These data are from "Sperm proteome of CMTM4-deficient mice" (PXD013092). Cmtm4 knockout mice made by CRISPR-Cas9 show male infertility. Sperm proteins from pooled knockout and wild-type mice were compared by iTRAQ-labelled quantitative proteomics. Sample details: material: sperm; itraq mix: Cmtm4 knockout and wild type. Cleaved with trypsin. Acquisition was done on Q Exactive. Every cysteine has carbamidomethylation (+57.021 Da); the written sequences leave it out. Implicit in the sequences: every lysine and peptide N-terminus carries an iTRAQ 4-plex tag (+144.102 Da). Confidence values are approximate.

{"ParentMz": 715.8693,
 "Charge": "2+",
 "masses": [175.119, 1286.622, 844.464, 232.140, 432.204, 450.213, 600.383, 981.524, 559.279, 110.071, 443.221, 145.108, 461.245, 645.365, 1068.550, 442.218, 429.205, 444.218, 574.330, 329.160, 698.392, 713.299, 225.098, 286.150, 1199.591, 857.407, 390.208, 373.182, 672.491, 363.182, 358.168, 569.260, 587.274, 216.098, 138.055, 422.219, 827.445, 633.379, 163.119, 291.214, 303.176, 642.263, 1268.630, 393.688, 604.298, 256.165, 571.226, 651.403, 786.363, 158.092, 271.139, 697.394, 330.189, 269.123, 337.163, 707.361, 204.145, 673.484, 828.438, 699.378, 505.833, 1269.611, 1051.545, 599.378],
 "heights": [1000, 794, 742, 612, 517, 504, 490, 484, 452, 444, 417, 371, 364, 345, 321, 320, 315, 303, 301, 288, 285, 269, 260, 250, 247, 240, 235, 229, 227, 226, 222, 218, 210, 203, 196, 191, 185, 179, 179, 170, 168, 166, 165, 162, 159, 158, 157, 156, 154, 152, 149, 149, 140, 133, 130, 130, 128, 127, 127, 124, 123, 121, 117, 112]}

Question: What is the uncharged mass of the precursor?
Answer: Applying (m/z − 1.00728) × 2 yields 1429.724 Da.

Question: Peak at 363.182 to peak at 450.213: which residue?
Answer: Gap: 87.031 | Match: serine (S) | Residue mass: 87.032

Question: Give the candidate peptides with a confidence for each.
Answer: SMSHQAAIASQR 99%

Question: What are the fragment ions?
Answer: 175.119 y1, 844.464 y8, 232.140 b1, 432.204 b3-H2O, 450.213 b3, 981.524 y9, 559.279 a4, 110.071 imm H, 145.108 whole tag, 461.245 y4, 645.365 y6, 1068.550 y10, 429.205 b7++, 444.218 y4-NH3, 574.330 y5, 698.392 y7-H2O, 225.098 internal SH, 286.150 y2-NH3, 1199.591 y11, 857.407 b7, 390.208 y3, 373.182 y3-NH3, 363.182 b2, 569.260 b4-H2O, 587.274 b4, 216.098 internal SQ, 422.219 a3, 827.445 y8-NH3, 303.176 y2, 393.688 b6++, 256.165 internal AAI, 786.363 b6, 158.092 y1-NH3, 271.139 internal QAA, 337.163 internal HQA, 707.361 precursor-NH3++, 204.145 a1, 699.378 y7-NH3

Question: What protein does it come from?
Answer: Vacuolar protein sorting-associated protein 26B (Vps26b, Q8C0E2), residues 302 to 313.

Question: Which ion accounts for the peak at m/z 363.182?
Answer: At m/z 363.182: b2, corresponding to the first 2 residues (SM), charge 1+.